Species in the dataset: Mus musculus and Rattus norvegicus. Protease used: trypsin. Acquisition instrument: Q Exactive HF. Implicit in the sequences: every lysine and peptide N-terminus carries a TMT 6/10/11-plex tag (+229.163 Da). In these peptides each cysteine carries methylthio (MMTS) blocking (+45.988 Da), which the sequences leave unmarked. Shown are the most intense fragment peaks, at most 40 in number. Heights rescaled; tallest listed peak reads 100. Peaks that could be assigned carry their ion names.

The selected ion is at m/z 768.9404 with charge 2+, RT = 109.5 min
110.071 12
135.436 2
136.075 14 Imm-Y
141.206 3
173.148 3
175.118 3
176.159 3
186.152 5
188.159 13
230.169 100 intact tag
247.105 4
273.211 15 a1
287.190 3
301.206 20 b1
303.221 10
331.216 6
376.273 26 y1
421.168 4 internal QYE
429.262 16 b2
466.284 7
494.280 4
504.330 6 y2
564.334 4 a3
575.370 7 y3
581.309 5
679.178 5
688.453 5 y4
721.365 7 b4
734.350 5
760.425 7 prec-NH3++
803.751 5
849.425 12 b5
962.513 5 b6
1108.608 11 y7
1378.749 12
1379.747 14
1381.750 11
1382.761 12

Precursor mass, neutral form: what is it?
1535.866 Da, calculated as (m/z − 1.00728) × 2.

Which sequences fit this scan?
1) AQYEQLAQK | 0.99

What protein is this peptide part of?
Keratin, type I cytoskeletal 18 (Krt18, Q5BJY9, Rattus norvegicus), residues 247 to 255.

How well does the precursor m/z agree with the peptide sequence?
Calculated m/z 768.9429 implies an error of -3.3 ppm.

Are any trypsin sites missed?
Zero missed sites.

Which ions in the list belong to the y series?
y1, y2, y3, y4 and y7.